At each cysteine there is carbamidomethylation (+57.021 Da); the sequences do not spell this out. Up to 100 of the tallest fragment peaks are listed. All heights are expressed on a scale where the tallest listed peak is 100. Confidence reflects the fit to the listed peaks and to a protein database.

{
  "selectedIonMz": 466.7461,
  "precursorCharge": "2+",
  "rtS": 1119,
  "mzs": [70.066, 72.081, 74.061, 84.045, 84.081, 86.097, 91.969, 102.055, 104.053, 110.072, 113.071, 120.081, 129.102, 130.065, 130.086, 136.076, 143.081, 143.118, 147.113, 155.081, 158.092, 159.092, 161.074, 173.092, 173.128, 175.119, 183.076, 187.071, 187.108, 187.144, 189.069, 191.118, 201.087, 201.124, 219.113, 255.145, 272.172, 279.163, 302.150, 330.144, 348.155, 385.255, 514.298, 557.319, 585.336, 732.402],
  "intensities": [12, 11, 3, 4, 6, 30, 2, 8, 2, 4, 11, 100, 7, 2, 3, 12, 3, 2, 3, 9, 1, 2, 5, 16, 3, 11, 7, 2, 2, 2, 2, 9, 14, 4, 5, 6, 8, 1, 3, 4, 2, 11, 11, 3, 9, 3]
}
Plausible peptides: {"EAFAELPR": 0.70, "EAFAEIPR": 0.30}
The I/L forms fit the peaks equally well.
Interpreted peaks (first sequence):
y1: 175.119
y2: 272.172
y3: 385.255
y4: 514.298
y5: 585.336
y6: 732.402
b2: 201.087
b3: 348.155
y1-NH3: 158.092
y2-NH3: 255.145
b2-H2O: 183.076
b3-H2O: 330.144
a1: 102.055
a2: 173.092
int. AF-CO: 191.118
int. AF: 219.113
Imm-P: 70.066
Imm-E-H2O: 84.045
Imm-L/I: 86.097
Imm-F: 120.081

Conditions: The sample was digested using trypsin. Instrument = Q Exactive; fragmentation = HCD.